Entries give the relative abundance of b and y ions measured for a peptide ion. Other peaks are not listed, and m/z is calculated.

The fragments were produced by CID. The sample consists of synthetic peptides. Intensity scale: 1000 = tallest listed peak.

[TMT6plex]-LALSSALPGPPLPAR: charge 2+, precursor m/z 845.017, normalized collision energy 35
343.254 / 230 "b1"; 414.291 / 260 "b2"; 527.375 / 210 "b3"; 553.346 / 10 "y5"; 614.407 / 160 "b4"; 650.398 / 100 "y6"; 673.893 / 20 "y14^2"; 701.440 / 150 "b5"; 707.420 / 50 "y7"; 772.477 / 430 "b6"
804.473 / 1000 "y8"; 885.561 / 670 "b7"; 917.557 / 170 "y9"; 982.613 / 10 "b8"; 988.594 / 130 "y10"; 1039.635 / 80 "b9"; 1075.626 / 210 "y11"; 1162.658 / 420 "y12"; 1275.742 / 200 "y13"; 1346.824 / 330 "b12"
1514.914 / 20 "b14"

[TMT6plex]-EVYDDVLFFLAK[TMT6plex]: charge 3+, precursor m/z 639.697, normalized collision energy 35
354.236 / 31 "y4^2"; 359.213 / 51 "b1"; 376.276 / 622 "y1"; 427.771 / 31 "y5^2"; 447.313 / 541 "y2"; 458.281 / 51 "b2"; 484.313 / 10 "y6^2"; 533.847 / 41 "y7^2"; 560.397 / 122 "y3"; 591.360 / 31 "y8^2"
621.345 / 276 "b3"; 707.465 / 61 "y4"; 730.405 / 20 "y10^2"; 736.371 / 1000 "b4"; 851.398 / 10 "b5"; 854.534 / 20 "y5"; 950.467 / 20 "b6"; 1063.551 / 41 "b7"; 1210.619 / 61 "b8"

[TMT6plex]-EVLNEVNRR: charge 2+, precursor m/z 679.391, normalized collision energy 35
331.220 / 83 "y2"; 359.213 / 208 "b1"; 458.281 / 104 "b2"; 500.288 / 312 "y8^2"; 544.331 / 146 "y4"; 571.365 / 125 "b3"; 592.335 / 229 "b8^2"; 685.408 / 62 "b4"; 787.417 / 42 "y6"; 814.451 / 354 "b5"
900.501 / 42 "y7"; 913.519 / 125 "b6"; 999.569 / 125 "y8"; 1027.562 / 146 "b7"; 1183.663 / 1000 "b8"

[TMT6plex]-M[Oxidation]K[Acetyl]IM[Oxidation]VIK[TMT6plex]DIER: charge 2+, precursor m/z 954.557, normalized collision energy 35
377.206 / 100 "b1"; 417.246 / 850 "y3"; 501.811 / 40 "y6^2"; 532.273 / 160 "y4"; 547.311 / 90 "b2"; 660.395 / 140 "b3"; 681.405 / 20 "y9^2"; 688.924 / 50 "b7^2"; 746.438 / 70 "b8^2"; 766.458 / 260 "y10^2"
802.980 / 50 "b9^2"; 807.431 / 50 "b4"; 867.501 / 200 "b10^2"; 889.530 / 1000 "y5"; 906.499 / 90 "b5"; 1002.615 / 210 "y6"; 1019.583 / 70 "b6"; 1101.683 / 140 "y7"; 1248.718 / 150 "y8"; 1361.802 / 80 "y9"
1376.841 / 100 "b7"; 1491.868 / 410 "b8"; 1531.908 / 130 "y10"; 1604.952 / 30 "b9"; 1733.995 / 160 "b10"

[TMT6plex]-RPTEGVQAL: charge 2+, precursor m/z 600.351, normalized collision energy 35
203.139 / 20 "y2"; 331.198 / 20 "y3"; 357.211 / 70 "b4^2"; 385.722 / 40 "b5^2"; 386.271 / 90 "b1"; 435.256 / 90 "b6^2"; 483.324 / 20 "b2"; 487.287 / 40 "y5"; 499.285 / 1000 "b7^2"; 534.804 / 500 "b8^2"
584.372 / 20 "b3"; 713.414 / 50 "b4"; 717.378 / 10 "y7"; 770.436 / 20 "b5"; 814.430 / 50 "y8"; 869.504 / 120 "b6"; 997.563 / 70 "b7"; 1068.600 / 20 "b8"

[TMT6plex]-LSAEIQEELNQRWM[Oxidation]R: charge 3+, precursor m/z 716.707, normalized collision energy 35
574.785 / 500 "y8^2"; 630.366 / 1000 "b4"; 759.878 / 500 "y11^2"; 871.509 / 500 "b6"; 987.501 / 500 "b14^2"

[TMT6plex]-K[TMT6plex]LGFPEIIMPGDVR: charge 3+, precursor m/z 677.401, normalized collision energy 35
274.187 / 420 "y2"; 294.218 / 10 "b1^2"; 350.760 / 20 "b2^2"; 379.270 / 80 "b3^2"; 452.805 / 210 "b4^2"; 501.331 / 20 "b5^2"; 543.289 / 130 "y5"; 563.800 / 30 "y10^2"; 565.852 / 360 "b6^2"; 587.428 / 30 "b1"
622.394 / 670 "b7^2"; 637.334 / 10 "y11^2"; 665.845 / 20 "y12^2"; 678.936 / 60 "b8^2"; 700.512 / 10 "b2"; 744.457 / 570 "b9^2"; 757.534 / 30 "b3"; 787.413 / 100 "y7"; 792.983 / 10 "b10^2"; 879.007 / 1000 "b12^2"
900.497 / 80 "y8"; 904.602 / 100 "b4"; 928.541 / 30 "b13^2"; 1029.540 / 20 "y9"; 1126.593 / 100 "y10"; 1130.697 / 20 "b6"; 1243.781 / 30 "b7"; 1356.865 / 30 "b8"; 1487.906 / 20 "b9"

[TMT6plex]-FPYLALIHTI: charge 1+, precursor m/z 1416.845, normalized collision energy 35
637.355 / 40 "b3"; 750.439 / 150 "b4"; 780.498 / 20 "y7"; 821.476 / 330 "b5"; 934.560 / 720 "b6"; 1040.614 / 130 "y9"; 1047.644 / 1000 "b7"; 1184.703 / 400 "b8"; 1285.751 / 310 "b9"

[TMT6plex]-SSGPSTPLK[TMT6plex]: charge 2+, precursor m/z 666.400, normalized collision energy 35
317.202 / 50 "b1"; 376.276 / 280 "y1"; 387.750 / 30 "y5^2"; 404.234 / 80 "b2"; 461.256 / 90 "b3"; 464.787 / 20 "y7^2"; 489.360 / 50 "y2"; 558.308 / 20 "b4"; 586.413 / 340 "y3"; 645.341 / 1000 "b5"
687.460 / 50 "y4"; 746.388 / 190 "b6"; 774.492 / 20 "y5"; 843.441 / 40 "b7"; 871.545 / 110 "y6"; 928.567 / 110 "y7"; 956.525 / 90 "b8"; 1015.599 / 90 "y8"

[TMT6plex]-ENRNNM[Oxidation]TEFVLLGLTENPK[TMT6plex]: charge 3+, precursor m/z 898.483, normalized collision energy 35
315.182 / 15 "b3^2"; 358.711 / 15 "y4^2"; 359.213 / 30 "b1"; 376.276 / 212 "y1"; 465.777 / 30 "y6^2"; 473.328 / 561 "y2"; 494.287 / 15 "y7^2"; 550.829 / 15 "y8^2"; 587.371 / 303 "y3"; 617.788 / 76 "b8^2"
629.357 / 30 "b3"; 691.322 / 106 "b9^2"; 716.414 / 303 "y4"; 730.440 / 30 "y11^2"; 740.856 / 424 "b10^2"; 743.400 / 45 "b4"; 794.961 / 76 "y12^2"; 797.398 / 849 "b11^2"; 817.462 / 545 "y5"; 845.485 / 333 "y13^2"
853.940 / 470 "b12^2"; 857.443 / 242 "b5"; 882.451 / 833 "b13^2"; 919.003 / 15 "y14^2"; 930.546 / 197 "y6"; 938.993 / 545 "b14^2"; 987.567 / 561 "y7"; 989.517 / 545 "b15^2"; 1004.478 / 45 "b6"; 1033.046 / 15 "y16^2"
1054.038 / 576 "b16^2"; 1100.651 / 151 "y8"; 1111.096 / 1000 "y17^2"; 1159.586 / 106 "b18^2"; 1168.118 / 76 "y18^2"; 1213.735 / 106 "y9"; 1234.568 / 45 "b8"; 1312.804 / 30 "y10"; 1381.637 / 15 "b9"; 1480.705 / 30 "b10"
1593.789 / 30 "b11"; 1706.873 / 30 "b12"

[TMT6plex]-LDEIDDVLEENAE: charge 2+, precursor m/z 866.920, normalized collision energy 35
333.140 / 56 "y3"; 343.254 / 111 "b1"; 462.183 / 111 "y4"; 591.226 / 167 "y5"; 700.408 / 389 "b4"; 704.310 / 389 "y6"; 803.378 / 111 "y7"; 815.435 / 167 "b5"; 930.462 / 111 "b6"; 1029.530 / 1000 "b7"
1033.432 / 56 "y9"; 1142.614 / 833 "b8"; 1271.657 / 500 "b9"; 1390.586 / 111 "y12"; 1400.699 / 278 "b10"